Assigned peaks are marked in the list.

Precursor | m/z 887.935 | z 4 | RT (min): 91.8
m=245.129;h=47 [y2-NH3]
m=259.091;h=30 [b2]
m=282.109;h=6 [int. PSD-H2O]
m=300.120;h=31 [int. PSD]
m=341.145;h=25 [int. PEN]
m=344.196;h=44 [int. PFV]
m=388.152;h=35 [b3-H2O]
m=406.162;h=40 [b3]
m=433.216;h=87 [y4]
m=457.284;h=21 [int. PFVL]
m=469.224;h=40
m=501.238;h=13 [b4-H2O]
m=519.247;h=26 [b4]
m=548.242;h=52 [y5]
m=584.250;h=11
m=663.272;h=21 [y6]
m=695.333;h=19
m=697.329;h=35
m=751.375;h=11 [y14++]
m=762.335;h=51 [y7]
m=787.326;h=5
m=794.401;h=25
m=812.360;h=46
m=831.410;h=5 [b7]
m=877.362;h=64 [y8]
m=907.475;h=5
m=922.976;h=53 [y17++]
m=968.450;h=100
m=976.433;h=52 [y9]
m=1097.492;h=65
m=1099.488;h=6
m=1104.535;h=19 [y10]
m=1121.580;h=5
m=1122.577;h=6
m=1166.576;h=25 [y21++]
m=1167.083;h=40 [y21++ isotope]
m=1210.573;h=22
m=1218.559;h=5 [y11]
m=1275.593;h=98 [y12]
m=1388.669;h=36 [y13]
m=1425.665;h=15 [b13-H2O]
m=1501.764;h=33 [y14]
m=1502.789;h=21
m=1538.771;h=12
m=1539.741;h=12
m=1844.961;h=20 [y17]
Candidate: EEFLIQASPSDPENFPFVLIGNKVDVDDGNSR [firm]
Mods: none
Calculated mass: 3547.7107 Da
Matched intensity: 70%
Backbone bonds with an ion: 17 of 31
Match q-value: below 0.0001
Protein match: Ras-related protein RABG3f (RABG3F, Q9LS94)
Location: 104-135
Measured neutral mass: 3547.711 Da
Residues whose order the peaks leave open: I5-A7, S8-D11, P12-F15, P16-V18, G29-R32

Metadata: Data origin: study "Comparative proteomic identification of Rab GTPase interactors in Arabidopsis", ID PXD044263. Sample origin: Arabidopsis thaliana. Recorded for this sample: strain: Col-0; material: roots; treatment: naphthyl acetic acid; dose: 5 µM; time: 3 days after treatment (17 days growth); medium: 0.3x Murashige and Skoog, 1% sucrose, liquid; extract: anti-GFP co-immunoprecipitation of crosslinked microsomes. The sample was digested using trypsin. Measurements were performed with Q Exactive as the instrument.